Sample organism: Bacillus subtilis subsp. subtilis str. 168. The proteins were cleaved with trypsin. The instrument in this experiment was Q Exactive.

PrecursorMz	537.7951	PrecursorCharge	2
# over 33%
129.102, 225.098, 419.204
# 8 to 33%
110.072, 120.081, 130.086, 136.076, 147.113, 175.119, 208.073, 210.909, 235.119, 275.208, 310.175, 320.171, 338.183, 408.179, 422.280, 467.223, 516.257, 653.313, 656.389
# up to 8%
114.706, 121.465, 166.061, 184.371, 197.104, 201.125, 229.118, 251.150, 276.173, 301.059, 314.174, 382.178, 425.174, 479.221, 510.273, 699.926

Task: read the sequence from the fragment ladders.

The precursor appears at m/z 537.7951 with charge 2+; its neutral mass is 1073.576 Da.

y ladder as read from the C-terminus, with water plus a proton (19.018) as the base:
y1 147.113: +128.095 = K
y2 275.208: +128.095 = K
y3 422.280: +147.072 = F
y5 656.389: +234.109 = a mass that would fit A + Y, or F + S, or H + P
From the final y ion to the full peptide (MH+): 418.19 = a stretch that the mass alone does not identify

b series from the N-terminal end, starting value H+ (1.007):
b? 419.204: +418.197 = a stretch that the mass alone does not identify
b? 516.257: +97.053 = P
b? 653.313: +137.056 = H
Gap between the last b ion and the whole peptide (MH+, less water): 403.26 = a stretch that the mass alone does not identify

These steps get as far as <gap 418.197>PHFKK, leaving the gaps open.

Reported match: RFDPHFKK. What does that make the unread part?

RFD accounts for the 418.197 gap (calc. 418.196).
The peptide's calculated mass is 1073.577 Da.

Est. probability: 99%
What each peak is:
imm. H	110.072
imm. F	120.081
y1-H2O	129.102
y1-NH3	130.086
y1	147.113
y2	275.208
b3	419.204
y3	422.280
b4	516.257
b5	653.313
y5	656.389